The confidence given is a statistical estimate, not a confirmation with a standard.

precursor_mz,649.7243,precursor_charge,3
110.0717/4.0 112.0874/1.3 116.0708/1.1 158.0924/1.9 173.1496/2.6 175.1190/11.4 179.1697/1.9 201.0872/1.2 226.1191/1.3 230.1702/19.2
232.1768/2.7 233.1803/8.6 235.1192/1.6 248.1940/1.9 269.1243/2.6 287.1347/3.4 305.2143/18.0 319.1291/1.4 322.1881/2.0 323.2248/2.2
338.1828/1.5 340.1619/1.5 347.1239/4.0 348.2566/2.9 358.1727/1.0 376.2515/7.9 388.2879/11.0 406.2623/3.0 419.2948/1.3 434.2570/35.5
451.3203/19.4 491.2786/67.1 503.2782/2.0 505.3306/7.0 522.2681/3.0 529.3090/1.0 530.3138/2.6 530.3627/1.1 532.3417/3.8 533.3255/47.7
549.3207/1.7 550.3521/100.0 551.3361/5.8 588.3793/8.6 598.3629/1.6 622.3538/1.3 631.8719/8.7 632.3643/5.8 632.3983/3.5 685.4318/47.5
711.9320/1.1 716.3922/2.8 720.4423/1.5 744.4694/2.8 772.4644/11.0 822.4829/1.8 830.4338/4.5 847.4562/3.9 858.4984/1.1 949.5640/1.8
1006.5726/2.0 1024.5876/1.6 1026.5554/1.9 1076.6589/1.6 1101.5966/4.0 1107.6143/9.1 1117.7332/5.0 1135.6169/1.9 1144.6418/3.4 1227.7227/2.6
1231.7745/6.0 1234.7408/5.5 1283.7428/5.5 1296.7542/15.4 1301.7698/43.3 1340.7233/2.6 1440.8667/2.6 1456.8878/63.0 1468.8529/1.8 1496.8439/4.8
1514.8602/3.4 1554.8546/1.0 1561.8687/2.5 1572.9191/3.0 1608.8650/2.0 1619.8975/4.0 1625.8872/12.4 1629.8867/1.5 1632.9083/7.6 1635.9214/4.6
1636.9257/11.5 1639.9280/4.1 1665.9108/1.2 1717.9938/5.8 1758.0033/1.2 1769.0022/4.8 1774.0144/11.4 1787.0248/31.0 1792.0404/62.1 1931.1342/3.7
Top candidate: [TMTpro]-ADPQNK[TMTpro]PHK[TMTpro]
How sure: confident, 99%
Lower-ranked matches: nothing close
Modified residues: a TMTpro tag on the N-terminus, a TMTpro tag on K6 and a TMTpro tag on K9 | Error: -0.4 ppm | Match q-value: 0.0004 | From protein: Atypical kinase COQ8A, mitochondrial (COQ8A, A0A9F2WD58) | Residues: 187-195 | Taxon: Python bivittatus | Precursor neutral mass: 1946.151 Da | Residues whose order the peaks leave open: P3-Q4
Fragment assignments:
mz,ion
110.0717,H immonium
305.2143,intact tag
340.1619,internal-PQN
348.2566,a1
376.2515,b1
451.3203,y1
491.2786,b2
588.3793,y2
631.8719,b6^2+
685.4318,y3
716.3922,b4
772.4644,internal-PQNK[TMTpro]
830.4338,b5
1006.5726,internal-PQNK[TMTpro]PH
1117.7332,y4
1231.7745,y5
1456.8878,y7
1468.8529,a8
1496.8439,b8

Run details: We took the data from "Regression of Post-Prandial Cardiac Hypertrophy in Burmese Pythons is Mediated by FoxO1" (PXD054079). The sample analysed here came from Python bivittatus. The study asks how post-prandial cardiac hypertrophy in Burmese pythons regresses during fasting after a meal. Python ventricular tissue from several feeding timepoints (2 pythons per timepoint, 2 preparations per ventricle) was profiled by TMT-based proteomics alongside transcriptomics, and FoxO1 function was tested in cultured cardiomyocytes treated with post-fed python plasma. Sample details: material: heart ventricle tissue; mixed: pooled feeding timepoints (TMT multiplex). The protease here was trypsin. MS used: Q Exactive HF-X. Charge deconvolution was applied to those fragments whose charge was readable.